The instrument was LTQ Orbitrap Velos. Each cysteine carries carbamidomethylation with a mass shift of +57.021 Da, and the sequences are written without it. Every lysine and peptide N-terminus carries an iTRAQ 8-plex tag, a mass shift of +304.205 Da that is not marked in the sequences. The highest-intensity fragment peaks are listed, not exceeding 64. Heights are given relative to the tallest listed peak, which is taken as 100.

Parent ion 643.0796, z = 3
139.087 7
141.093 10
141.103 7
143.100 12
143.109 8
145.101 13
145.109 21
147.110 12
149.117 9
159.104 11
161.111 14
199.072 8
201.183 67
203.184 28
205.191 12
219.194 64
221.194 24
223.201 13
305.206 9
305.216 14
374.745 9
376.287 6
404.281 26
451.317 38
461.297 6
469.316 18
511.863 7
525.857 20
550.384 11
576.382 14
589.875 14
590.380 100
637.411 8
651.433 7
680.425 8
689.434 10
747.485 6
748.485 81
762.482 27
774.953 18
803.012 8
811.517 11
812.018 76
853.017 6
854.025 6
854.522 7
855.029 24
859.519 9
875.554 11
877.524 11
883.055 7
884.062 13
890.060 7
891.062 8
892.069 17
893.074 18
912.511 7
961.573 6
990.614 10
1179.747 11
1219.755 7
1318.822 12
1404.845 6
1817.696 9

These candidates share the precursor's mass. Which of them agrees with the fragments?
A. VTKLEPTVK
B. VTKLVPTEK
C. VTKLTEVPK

Best fit: A

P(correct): 0.99
Identified fragments:
whole tag	305.22
y4++	374.75
a1+	376.29
b1+	404.28
y1+	451.32
b3++	469.32
b4++	525.86
y2+	550.38
b5++	590.38
p-NH3+++	637.41
y3+	651.43
b7-H2O++	680.43
b7++	689.43
y4+	748.49
y8++	762.48
y5-H2O+	859.52
y5+	877.52
y6+	990.61
b5+	1179.75